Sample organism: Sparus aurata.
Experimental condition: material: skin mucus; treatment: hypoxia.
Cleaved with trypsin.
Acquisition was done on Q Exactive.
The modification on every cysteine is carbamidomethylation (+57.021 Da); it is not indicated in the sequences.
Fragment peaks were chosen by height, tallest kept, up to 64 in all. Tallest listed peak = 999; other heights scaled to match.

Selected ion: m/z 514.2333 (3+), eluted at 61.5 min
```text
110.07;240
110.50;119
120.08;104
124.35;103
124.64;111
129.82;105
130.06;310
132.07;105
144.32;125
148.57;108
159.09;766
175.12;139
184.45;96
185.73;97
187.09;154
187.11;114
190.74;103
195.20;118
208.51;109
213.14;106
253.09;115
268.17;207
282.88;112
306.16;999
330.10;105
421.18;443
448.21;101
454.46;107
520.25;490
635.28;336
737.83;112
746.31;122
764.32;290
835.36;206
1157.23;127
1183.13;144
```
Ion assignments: Imm-H at 110.07, Imm-W at 159.09, y1 at 175.12, internal-HD at 253.09, b3 at 306.16, b4 at 421.18, b5 at 520.25, y5 at 635.28, y6-H2O at 746.31, y6 at 764.32, y7 at 835.36
Putative IDs:
  PAHDVWAEDVDMR (99%)
PTMs: none
Precursor error: +0.3 ppm
Bond coverage: 7 of 12
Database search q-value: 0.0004
Protein: Pyruvate kinase (PKM, A0A671VPU6)
Measured neutral mass: 1539.678 Da